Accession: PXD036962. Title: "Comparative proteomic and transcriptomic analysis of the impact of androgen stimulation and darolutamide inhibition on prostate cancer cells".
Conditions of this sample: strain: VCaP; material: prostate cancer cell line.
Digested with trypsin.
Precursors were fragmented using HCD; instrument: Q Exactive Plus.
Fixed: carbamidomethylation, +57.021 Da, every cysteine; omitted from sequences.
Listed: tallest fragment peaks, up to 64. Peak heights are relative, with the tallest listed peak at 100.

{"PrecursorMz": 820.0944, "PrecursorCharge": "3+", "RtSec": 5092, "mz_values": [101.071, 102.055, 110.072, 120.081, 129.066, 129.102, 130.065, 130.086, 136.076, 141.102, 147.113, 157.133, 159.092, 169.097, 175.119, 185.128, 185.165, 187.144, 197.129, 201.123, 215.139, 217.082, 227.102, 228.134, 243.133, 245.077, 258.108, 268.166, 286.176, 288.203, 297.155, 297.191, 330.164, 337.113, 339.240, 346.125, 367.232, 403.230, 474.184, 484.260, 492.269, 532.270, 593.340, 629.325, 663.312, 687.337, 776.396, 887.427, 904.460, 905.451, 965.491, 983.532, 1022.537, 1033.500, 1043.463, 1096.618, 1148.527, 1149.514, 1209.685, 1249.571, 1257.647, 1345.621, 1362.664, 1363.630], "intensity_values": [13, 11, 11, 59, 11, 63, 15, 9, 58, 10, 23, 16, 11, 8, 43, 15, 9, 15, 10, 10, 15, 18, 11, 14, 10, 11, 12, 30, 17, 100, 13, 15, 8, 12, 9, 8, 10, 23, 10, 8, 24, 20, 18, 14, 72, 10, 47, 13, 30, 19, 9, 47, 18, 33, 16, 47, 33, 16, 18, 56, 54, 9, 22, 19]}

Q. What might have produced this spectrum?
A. KPAPAQLNYLLTDEQIMEDLR [0.99]

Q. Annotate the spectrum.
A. 101.07 = imm. Q, 102.06 = imm. E, 136.08 = imm. Y, 141.10 = int(PA-CO), 169.10 = int(PA), 175.12 = y1, 187.14 = int(LT-CO), 197.13 = int(LT-H2O), 215.14 = int(LT), 217.08 = int(TD), 228.13 = int(LN), 245.08 = int(DE), 258.11 = int(EQ), 288.20 = y2, 297.16 = int(PAQ), 297.19 = b3, 330.16 = int(LTD), 346.13 = int(TDE), 403.23 = y3, 474.18 = int(TDEQ), 492.27 = b9++, 532.27 = y4, 593.34 = b6, 663.31 = y5, 776.40 = y6, 887.43 = y7-NH3, 904.46 = y7, 983.53 = b9, 1033.50 = y8, 1096.62 = b10, 1148.53 = y9, 1249.57 = y10, 1345.62 = y11-NH3, 1362.66 = y11

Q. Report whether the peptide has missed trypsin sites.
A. No missed cleavages.

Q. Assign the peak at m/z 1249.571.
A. The peak at m/z 1249.571 is assigned to y10, which represents the last 10 residues (TDEQIMEDLR), charge 1+.

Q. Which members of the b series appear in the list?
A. b3, b6, b9 and b10.